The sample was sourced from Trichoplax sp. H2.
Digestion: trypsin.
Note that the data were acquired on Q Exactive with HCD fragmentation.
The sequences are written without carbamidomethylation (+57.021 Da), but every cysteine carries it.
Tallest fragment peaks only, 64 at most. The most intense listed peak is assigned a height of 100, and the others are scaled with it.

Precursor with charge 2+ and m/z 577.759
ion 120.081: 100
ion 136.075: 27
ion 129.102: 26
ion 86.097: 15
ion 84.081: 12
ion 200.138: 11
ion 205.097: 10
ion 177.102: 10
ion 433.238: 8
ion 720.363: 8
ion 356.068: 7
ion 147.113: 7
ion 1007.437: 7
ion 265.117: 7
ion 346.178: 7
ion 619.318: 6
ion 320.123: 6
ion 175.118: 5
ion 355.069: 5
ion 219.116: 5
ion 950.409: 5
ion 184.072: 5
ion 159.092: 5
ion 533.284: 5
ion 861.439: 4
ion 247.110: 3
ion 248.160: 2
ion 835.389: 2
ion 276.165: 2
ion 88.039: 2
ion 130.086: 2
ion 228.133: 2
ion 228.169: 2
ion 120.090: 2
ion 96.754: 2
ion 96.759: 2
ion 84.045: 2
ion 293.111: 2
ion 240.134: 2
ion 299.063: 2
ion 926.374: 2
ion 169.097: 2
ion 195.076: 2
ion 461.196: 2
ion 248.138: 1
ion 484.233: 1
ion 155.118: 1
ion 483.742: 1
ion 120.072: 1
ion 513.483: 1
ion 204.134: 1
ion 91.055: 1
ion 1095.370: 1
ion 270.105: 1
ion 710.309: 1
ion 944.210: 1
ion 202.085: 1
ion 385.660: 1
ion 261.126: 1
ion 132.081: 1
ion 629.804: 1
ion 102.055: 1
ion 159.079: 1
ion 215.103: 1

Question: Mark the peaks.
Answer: 147.113: y1 +K | 248.160: y2 +T | 433.238: y4 +GQ | 619.318: y5 +W | 720.363: y6 +T | 835.389: y7 +D | 950.409: y8 +D | 1007.437: y9 +G | 205.097: b2 +FG | 320.123: b3 +D | 129.102: y1-18 | 130.086: y1-17 | 177.102: a2 | 84.045: imm Q-17 | 84.081: imm K-17 | 88.039: imm D | 120.081: imm F | 159.092: imm W

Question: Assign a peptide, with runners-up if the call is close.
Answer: FGDDTWGQTK (confidence 0.99)

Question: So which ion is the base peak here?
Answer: The ion at m/z 120.081 is imm F, corresponding to the immonium ion of phenylalanine.

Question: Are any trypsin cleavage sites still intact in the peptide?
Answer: None.

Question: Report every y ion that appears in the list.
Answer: y1, y2, y4, y5, y6, y7, y8 and y9.